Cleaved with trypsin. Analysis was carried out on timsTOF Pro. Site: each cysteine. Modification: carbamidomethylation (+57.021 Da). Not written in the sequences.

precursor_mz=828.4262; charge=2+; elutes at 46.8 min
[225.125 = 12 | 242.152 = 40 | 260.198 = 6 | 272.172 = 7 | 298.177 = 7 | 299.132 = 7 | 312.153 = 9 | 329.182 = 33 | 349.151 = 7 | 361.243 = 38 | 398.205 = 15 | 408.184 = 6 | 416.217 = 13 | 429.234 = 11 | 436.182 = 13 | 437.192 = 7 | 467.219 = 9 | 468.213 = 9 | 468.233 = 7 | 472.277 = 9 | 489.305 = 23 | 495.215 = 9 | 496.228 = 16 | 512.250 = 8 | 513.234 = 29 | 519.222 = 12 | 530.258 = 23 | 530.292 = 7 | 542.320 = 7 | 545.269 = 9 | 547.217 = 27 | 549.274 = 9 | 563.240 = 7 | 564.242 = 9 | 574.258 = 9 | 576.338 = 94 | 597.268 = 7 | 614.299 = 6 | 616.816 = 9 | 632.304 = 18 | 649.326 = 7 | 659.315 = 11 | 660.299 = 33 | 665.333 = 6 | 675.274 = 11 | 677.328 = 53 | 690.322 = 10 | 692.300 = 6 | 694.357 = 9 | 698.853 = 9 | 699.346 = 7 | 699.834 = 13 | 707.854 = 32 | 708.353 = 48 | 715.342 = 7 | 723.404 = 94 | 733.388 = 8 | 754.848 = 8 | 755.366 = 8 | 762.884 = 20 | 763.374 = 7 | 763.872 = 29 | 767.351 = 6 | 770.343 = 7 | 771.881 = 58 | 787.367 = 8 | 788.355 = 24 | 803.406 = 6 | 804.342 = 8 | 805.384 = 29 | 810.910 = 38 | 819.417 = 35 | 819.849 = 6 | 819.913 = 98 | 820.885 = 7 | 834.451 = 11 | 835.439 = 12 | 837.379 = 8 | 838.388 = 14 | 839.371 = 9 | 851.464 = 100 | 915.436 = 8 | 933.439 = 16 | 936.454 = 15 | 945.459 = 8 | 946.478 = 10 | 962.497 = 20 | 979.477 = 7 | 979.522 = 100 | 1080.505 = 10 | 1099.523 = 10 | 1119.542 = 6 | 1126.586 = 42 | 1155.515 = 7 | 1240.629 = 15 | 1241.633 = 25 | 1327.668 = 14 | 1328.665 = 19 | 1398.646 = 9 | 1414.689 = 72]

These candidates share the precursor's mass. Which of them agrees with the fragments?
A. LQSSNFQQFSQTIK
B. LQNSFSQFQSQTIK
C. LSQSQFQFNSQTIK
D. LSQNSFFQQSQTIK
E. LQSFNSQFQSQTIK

A, which is LQSSNFQQFSQTIK. Compare the matched b and y ions: 21 for A, 13 for B, 10 for C, 12 for D and 15 for E.

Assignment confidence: high
Peak annotations: b2-NH3+ (225.13); b2+ (242.15); y2+ (260.20); b3-NH3+ (312.15); b3+ (329.18); internal SNF (349.15); y3+ (361.24); b4-H2O+ (398.21); b4+ (416.22); internal SSNF (436.18); y4-NH3+ (472.28); y4+ (489.31); b5-H2O+ (512.25); b5-NH3+ (513.23); b5+ (530.26); y5+ (576.34); b6-H2O+ (659.32); b6-NH3+ (660.30); b6+ (677.33); y12-H2O++ (698.85); y12-NH3++ (699.35); y12++ (707.85); y12++ M+1 (708.35); y6+ (723.40); y13-H2O++ (762.88); y13-NH3++ (763.37); y13++ (771.88); b7-H2O+ (787.37); b7-NH3+ (788.36); b7+ (805.38); precursor-H2O++ (819.42); precursor-NH3++ (819.91); y7-NH3+ (834.45); y7+ (851.46); b8-H2O+ (915.44); b8+ (933.44); y8-NH3+ (962.50); y8+ (979.52); b9+ (1080.51); y9+ (1126.59); y10+ (1240.63); y11+ (1327.67); y11+ M+1 (1328.67); y12+ (1414.69)